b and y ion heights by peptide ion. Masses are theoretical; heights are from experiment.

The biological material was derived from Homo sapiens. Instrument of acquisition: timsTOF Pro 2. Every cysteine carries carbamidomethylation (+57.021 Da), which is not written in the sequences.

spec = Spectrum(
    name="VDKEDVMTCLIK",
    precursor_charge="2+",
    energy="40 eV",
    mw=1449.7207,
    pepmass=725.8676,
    productMz=np.array([260.197, 343.198, 373.281, 472.240, 533.312, 587.267, 634.359, 686.336, 765.400, 864.468, 918.424, 979.495, 1078.454, 1108.538, 1191.538, 1236.633, 1304.622]),
    abundance=np.array([73, 31, 56, 15, 60, 100, 77, 52, 73, 43, 19, 35, 21, 43, 25, 79, 21]),
    assignment=["y2+", "b3+", "y3+", "b4+", "y4+", "b5+", "y5+", "b6+", "y6+", "y7+", "b8+", "y8+", "b9+", "y9+", "b10+", "y10+", "b11+"]
)

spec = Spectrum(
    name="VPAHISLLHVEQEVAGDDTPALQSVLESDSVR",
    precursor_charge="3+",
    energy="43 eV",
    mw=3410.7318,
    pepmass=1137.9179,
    productMz=np.array([405.224, 476.246, 563.278, 605.341, 692.321, 700.873, 718.425, 727.394, 805.405, 812.446, 831.509, 904.473, 955.984, 991.505, 1006.508, 1067.636, 1090.553, 1119.564, 1147.095]),
    abundance=np.array([45, 64, 71, 18, 71, 72, 48, 82, 71, 57, 49, 80, 60, 41, 70, 36, 59, 100, 55]),
    assignment=["b4+", "y4+", "y5+", "b6+", "y6+", "y13++", "b7+", "b13++", "y7+", "b15++", "b8+", "y8+", "b18++", "y9+", "b19++", "b10+", "b21++", "y10+", "b22++"]
)

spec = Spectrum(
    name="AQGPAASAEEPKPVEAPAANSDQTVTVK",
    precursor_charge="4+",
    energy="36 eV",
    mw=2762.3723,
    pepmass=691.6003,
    productMz=np.array([347.229, 446.297, 547.345, 615.820, 654.321, 675.404, 767.381, 790.430, 877.463, 991.505, 1009.458, 1055.537, 1062.543]),
    abundance=np.array([67, 75, 100, 82, 35, 61, 90, 69, 47, 36, 15, 54, 73]),
    assignment=["y3+", "y4+", "y5+", "y12++", "b8+", "y6+", "b16++", "y7+", "y8+", "y9+", "b11+", "y20++", "y10+"]
)

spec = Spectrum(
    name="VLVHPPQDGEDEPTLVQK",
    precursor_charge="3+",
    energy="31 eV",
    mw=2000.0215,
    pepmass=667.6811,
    productMz=np.array([374.240, 449.287, 487.324, 546.340, 588.372, 594.288, 643.393, 658.810, 685.424, 728.352, 771.451, 776.878, 814.467, 845.408, 886.478, 894.942, 929.494, 943.500, 951.484, 1058.536, 1072.542, 1115.558, 1187.569, 1230.585, 1316.612]),
    abundance=np.array([20, 24, 14, 48, 15, 41, 29, 100, 79, 28, 27, 56, 32, 30, 24, 26, 46, 27, 47, 16, 17, 18, 21, 22, 3]),
    assignment=["y3+", "b4+", "y4+", "b5+", "y5+", "b11++", "b6+", "b12++", "y6+", "y13++", "b7+", "y14++", "y7+", "y15++", "b8+", "y16++", "y8+", "b9+", "y17++", "y9+", "b10+", "y10+", "b11+", "y11+", "b12+"]
)